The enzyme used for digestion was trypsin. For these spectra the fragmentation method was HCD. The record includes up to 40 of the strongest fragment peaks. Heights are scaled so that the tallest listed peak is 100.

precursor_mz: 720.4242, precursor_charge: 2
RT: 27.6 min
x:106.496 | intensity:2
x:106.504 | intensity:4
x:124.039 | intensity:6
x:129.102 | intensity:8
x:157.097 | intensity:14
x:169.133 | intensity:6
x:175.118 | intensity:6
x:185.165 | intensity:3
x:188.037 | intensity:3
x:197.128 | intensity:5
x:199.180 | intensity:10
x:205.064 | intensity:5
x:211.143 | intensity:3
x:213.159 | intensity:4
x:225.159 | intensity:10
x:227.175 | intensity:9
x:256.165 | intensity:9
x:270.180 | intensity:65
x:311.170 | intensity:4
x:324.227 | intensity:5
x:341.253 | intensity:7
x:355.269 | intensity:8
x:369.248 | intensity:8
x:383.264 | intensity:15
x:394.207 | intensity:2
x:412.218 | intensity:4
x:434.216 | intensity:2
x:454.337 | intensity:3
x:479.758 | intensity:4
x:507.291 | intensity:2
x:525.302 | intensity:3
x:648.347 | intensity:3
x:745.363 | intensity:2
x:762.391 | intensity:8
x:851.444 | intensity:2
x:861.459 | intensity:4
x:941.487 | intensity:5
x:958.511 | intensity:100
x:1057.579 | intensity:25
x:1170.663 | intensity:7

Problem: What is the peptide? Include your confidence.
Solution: GVLIVPVNTLMQR (prob. 99%)

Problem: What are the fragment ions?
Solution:
| m/z | ion |
|---|---|
| 129.102 | a2+ |
| 157.097 | b2+ |
| 169.133 | int. VP-CO |
| 175.118 | y1+ |
| 185.165 | int. VL-CO |
| 197.128 | int. VP |
| 199.180 | int. LI-CO |
| 213.159 | int. VL |
| 227.175 | int. LI |
| 270.180 | b3+ |
| 311.170 | int. PVN |
| 355.269 | a4+ |
| 383.264 | b4+ |
| 412.218 | int. PVNT |
| 434.216 | y3+ |
| 479.758 | y8++ |
| 525.302 | int. PVNTL |
| 648.347 | y5+ |
| 745.363 | y6-NH3+ |
| 762.391 | y6+ |
| 861.459 | y7+ |
| 941.487 | y8-NH3+ |
| 958.511 | y8+ |
| 1057.579 | y9+ |
| 1170.663 | y10+ |